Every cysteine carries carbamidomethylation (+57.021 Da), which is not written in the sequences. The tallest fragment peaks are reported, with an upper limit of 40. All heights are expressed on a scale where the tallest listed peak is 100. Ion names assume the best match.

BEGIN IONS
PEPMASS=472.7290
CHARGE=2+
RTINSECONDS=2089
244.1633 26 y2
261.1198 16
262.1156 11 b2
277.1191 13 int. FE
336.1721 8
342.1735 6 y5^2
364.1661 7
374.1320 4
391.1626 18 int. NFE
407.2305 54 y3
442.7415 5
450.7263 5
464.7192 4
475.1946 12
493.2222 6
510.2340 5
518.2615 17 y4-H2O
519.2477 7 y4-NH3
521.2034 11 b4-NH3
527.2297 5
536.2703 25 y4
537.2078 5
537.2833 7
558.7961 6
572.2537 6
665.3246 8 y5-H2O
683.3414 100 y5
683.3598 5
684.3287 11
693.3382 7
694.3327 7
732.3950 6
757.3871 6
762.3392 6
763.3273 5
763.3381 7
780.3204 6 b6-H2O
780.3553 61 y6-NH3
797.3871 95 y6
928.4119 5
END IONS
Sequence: FNFEYPK
Confidence: almost certain
PTMs: none | Molecular formula: C47H61N9O12 | Theoretical neutral mass: 943.4440 Da | Precursor mass error: -0.6 ppm | Intensity explained: 73% | Precursor neutral mass: 943.443 Da

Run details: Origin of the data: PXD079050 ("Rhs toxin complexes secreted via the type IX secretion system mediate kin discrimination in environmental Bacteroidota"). Species sampled: Chryseobacterium nematophagum. Conditions of this sample: material: culture supernatant (secreted proteins); genotype: wild type; time: overnight culture; extract: TCA precipitation. Digestion: trypsin. Mass spectrometer used: timsTOF HT.